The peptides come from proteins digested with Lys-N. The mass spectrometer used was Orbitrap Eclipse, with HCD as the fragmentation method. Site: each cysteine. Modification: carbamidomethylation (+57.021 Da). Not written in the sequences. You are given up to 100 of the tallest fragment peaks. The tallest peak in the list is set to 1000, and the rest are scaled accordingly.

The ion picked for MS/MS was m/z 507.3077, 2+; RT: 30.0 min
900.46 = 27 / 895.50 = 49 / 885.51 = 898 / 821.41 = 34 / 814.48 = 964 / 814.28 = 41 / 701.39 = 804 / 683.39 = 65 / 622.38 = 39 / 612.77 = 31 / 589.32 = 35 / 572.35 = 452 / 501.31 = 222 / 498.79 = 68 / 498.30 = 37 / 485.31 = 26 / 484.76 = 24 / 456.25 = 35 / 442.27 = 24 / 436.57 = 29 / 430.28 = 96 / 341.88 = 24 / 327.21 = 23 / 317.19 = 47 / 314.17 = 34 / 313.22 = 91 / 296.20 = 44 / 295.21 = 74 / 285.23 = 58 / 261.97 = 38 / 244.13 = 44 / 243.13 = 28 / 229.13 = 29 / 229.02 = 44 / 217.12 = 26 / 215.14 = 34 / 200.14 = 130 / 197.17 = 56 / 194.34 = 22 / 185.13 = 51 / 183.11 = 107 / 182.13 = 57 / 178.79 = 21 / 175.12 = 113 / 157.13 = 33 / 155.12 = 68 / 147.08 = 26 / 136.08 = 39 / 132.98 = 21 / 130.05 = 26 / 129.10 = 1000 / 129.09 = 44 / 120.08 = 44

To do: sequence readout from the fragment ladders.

The uncharged mass of the precursor at m/z 507.3077 (2+) is 1012.601 Da.

Take water plus a proton (19.018) as the start and read the y series from the C-terminus:
y1 175.12: +156.10 = R
y3 317.19: +142.07 = maybe A + A
y4 430.28: +113.09 = L/I
y5 501.31: +71.03 = A
y6 572.35: +71.04 = A
y7 701.39: +129.04 = E
y8 814.48: +113.09 = L/I
y9 885.51: +71.03 = A
MH+ exceeds the last y ion by 128.10, corresponding to K

b ions read from the N-terminal end; the starting point is a proton (1.007):
b2 200.14: +199.13 = tentatively A + K, order unknown
b3 313.22: +113.08 = L/I

These steps get as far as KALEAAL<142.07>R, leaving the gaps open. Mass does not tell L from I, so L stands for either.

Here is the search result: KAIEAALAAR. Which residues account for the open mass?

142.07 Da is AA, whose residues add up to 142.074.
The whole peptide comes to 1012.603 Da, against 1012.601 measured.

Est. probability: 0.99
Peak identities: 157.13 -> int AI-CO, 175.12 -> y1, 182.13 -> b2-H2O, 183.11 -> b2-NH3, 185.13 -> int AI, 200.14 -> b2, 215.14 -> int IE-CO, 229.13 -> y2-NH3, 243.13 -> int IE, 285.23 -> a3, 295.21 -> b3-H2O, 296.20 -> b3-NH3, 313.22 -> b3, 314.17 -> int AIE, 317.19 -> y3, 430.28 -> y4, 498.30 -> precursor-H2O++, 498.79 -> precursor-NH3++, 501.31 -> y5, 572.35 -> y6, 683.39 -> y7-H2O, 701.39 -> y7, 814.48 -> y8, 885.51 -> y9